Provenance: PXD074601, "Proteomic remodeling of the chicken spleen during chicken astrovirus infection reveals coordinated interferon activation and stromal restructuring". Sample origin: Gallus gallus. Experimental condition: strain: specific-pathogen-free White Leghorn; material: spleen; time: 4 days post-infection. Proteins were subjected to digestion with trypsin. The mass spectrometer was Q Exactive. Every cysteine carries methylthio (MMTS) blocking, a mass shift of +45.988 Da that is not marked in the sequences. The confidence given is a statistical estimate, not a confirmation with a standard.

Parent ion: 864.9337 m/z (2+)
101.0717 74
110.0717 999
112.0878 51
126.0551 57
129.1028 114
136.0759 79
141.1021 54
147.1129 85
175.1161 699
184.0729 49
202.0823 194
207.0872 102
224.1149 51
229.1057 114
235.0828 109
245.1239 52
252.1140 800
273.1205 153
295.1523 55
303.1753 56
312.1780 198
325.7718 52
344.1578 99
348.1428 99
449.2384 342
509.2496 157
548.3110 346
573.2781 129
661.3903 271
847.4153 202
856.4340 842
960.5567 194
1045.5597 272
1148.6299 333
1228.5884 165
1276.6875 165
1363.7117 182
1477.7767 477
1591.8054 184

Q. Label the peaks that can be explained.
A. imm Q (101.07), imm H (110.07), imm R-NH3 (112.09), y(1) (175.12), int(NS-H2O) (184.07), int(NS) (202.08), a(2) (224.11), b(2)-NH3 (235.08), b(2) (252.11), y(2)-NH3 (295.15), y(2) (312.18), b(3)-H2O (348.14), y(3) (449.24), y(4) (548.31), y(5) (661.39), p-NH3++ (856.43), y(7) (960.56), y(9) (1148.63), y(10) (1276.69), y(11) (1363.71), y(12) (1477.78), y(13) (1591.81)

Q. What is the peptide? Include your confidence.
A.
1. HNNSQSTWIIVHHR, probability 99%

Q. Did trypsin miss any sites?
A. Missed sites: 0.

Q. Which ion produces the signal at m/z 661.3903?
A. m/z 661.3903: y(5), the last 5 residues (IVHHR), charge 1+.